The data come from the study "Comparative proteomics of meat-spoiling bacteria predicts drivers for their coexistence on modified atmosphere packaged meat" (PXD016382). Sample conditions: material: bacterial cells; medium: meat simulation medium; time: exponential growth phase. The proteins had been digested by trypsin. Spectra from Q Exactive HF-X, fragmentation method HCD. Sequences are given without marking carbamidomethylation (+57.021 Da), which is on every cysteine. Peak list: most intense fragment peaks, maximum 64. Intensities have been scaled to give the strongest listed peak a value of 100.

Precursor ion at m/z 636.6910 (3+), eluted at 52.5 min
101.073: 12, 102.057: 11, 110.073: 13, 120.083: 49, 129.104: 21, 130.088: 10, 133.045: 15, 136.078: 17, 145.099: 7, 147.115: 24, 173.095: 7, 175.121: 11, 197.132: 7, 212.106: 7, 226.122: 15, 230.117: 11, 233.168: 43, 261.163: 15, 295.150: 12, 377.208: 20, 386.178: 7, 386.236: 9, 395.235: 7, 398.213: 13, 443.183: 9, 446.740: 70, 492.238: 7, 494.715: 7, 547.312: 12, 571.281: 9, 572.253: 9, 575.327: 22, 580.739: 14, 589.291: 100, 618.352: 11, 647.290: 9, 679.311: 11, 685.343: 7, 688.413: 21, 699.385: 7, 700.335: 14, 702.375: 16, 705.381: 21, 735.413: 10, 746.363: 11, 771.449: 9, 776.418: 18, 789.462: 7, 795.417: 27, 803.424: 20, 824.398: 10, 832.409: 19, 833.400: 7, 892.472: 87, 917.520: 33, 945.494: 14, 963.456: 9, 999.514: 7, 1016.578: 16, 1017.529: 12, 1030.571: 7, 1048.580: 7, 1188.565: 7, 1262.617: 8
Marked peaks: y1 +K 147.115, y7 795.417, y7^2+ 398.213, y8 +P 892.472, y8^2+ 446.740, b5 575.327, b6 +I 688.413, b7 +T 789.462, b7^2+ 395.235, b8 +Q 917.520, y1-H2O 129.104, y1-NH3 130.088, b7-H2O 771.449, internal PPMYSA 647.290, Q immonium 101.073, E immonium 102.057, F immonium 120.083, Y immonium 136.078
ID: KFEGIITQVPPMYSAVK (confidence 0.90)
Chemical formula: C89H142N20O24S; Calculated mass: 1907.0227 Da; Error: +14.9 ppm; Explained intensity: 42%; Bonds covered: 7 of 16; Source protein: tRNA pseudouridine synthase B (truB, A0AAW9K0R4); Species: Carnobacterium maltaromaticum; Observed mass: 1907.051 Da; Residues the ladder does not order: K1-I5, P11-V16